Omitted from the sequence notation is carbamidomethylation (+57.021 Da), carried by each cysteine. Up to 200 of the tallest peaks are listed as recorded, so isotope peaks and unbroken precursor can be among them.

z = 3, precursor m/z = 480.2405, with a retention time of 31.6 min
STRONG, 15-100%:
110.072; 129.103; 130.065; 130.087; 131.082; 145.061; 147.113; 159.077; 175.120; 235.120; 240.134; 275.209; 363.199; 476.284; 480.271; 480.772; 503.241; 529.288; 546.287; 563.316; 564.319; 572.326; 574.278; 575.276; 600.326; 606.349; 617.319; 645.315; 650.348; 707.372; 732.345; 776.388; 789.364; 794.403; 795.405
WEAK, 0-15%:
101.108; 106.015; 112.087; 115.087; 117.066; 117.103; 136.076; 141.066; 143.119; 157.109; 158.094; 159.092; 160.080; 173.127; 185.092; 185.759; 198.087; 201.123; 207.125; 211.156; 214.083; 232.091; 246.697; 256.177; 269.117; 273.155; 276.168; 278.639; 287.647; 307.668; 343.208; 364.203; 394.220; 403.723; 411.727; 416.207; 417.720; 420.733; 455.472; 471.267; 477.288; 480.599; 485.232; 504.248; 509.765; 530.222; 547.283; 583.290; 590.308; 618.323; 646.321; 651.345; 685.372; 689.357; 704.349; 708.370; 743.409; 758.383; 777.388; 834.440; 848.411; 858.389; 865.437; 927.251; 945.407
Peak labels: y1 175.120, y2 276.168, y3 363.199, y4 476.284, y5 563.316, y6 650.348, y7 707.372, y8 794.403, y9 865.437, b2 256.177, b3 416.207, b4 503.241, b5 574.278, b6 645.315, b7 732.345, b8 789.364, y1-H2O 157.109, y1-NH3 158.094, y5-NH3 546.287, y5-H2O++ 273.155, y7-H2O 689.357, y8-H2O 776.388, y9-NH3 848.411, b4-H2O 485.232, b5-H2O++ 278.639, b9-H2O 858.389, a6 617.319, a7 704.349, internal SG-CO 117.066, internal SA-CO 131.082, internal SA-H2O 141.066, internal SG 145.061, internal SA 159.077, internal SL-CO 173.127, internal SL 201.123, internal SGS-H2O 214.083, internal SGS 232.091, imm R-NH3 112.087, internal SA isotope 160.080, y3 isotope 364.203, y4 isotope 477.288, b4 isotope 504.248, y5 isotope 564.319, b5 isotope 575.276, a6 isotope 618.323, b6 isotope 646.321, y6 isotope 651.345, y7 isotope 708.370, y8-H2O isotope 777.388, y8 isotope 795.405
Top candidate: RVCSAASGSSLSTR - very strong, 99%
Chemical formula: C55H99N21O22S
Theoretical neutral mass: 1437.6994 Da
Precursor error: +0.2 ppm
Matched intensity: 58%
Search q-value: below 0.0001
Species: Leishmania tarentolae
Likely co-fragmented peptide: RVSWAPHTTEKK, charge 3, m/z 480.60; its peaks: y1 147.113, y2 275.209, b3 343.208, b4 529.288, b5 600.326, y5 606.349, y6 743.409, b7 834.440

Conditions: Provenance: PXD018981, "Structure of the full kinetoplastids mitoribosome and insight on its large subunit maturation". The study's record names Leishmania tarentolae and Trypanosoma cruzi cruzi. Proteins were cut into peptides with trypsin. Precursors were fragmented using HCD; instrument: Q Exactive.